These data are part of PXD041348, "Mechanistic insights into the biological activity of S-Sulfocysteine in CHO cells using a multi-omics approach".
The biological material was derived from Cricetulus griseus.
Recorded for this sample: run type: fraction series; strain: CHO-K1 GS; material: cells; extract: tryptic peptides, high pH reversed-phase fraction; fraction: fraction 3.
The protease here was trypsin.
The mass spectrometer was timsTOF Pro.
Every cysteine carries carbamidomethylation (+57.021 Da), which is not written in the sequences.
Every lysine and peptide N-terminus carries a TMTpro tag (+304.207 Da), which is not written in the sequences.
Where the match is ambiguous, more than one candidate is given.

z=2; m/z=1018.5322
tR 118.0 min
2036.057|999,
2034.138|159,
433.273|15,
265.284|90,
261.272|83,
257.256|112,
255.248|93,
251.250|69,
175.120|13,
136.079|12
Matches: {"QMGLQPYPEMPVVSR": 0.60, "another sequence or form": 0.40}
Measured neutral mass: 2035.050 Da
Fragment annotation:
2036.057|999 [precursor],
2034.138|159 [?],
433.273|15 [b1],
265.284|90 [?],
261.272|83 [?],
257.256|112 [?],
255.248|93 [?],
251.250|69 [?],
175.120|13 [y1],
136.079|12 [?]